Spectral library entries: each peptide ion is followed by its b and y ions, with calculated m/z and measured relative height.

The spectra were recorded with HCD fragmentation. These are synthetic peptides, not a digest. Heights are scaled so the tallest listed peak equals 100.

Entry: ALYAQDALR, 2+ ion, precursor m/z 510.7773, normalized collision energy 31
> 949.510 : 1 (y8)
> 836.426 : 100 (y7)
> 673.363 : 88 (y6)
> 662.314 : 1 (b6)
> 602.326 : 57 (y5)
> 475.259 : 6 (y8 2+)
> 474.267 : 23 (y4)
> 418.717 : 11 (y7 2+)
> 359.240 : 18 (y3)
> 348.192 : 14 (b3)
> 337.185 : 1 (y6 2+)
> 301.666 : 4 (y5 2+)
> 288.203 : 3 (y2)
> 185.128 : 32 (b2)
> 175.119 : 10 (y1)

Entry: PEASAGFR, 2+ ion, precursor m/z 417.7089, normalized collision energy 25
> 737.358 : 65 (y7)
> 608.315 : 100 (y6)
> 537.278 : 24 (y5)
> 456.209 : 3 (b5)
> 450.246 : 8 (y4)
> 379.209 : 8 (y3)
> 298.140 : 15 (b3)
> 227.103 : 46 (b2)
> 175.119 : 5 (y1)

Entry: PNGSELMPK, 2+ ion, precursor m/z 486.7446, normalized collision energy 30
> 875.429 : 54 (y8)
> 761.386 : 52 (y7)
> 729.324 : 5 (b7)
> 704.365 : 6 (y6)
> 617.333 : 5 (y5)
> 598.283 : 13 (b6)
> 488.290 : 8 (y4)
> 485.199 : 8 (b5)
> 375.206 : 15 (y3)
> 356.156 : 2 (b4)
> 269.124 : 7 (b3)
> 244.166 : 100 (y2)
> 212.103 : 25 (b2)
> 147.113 : 34 (y1)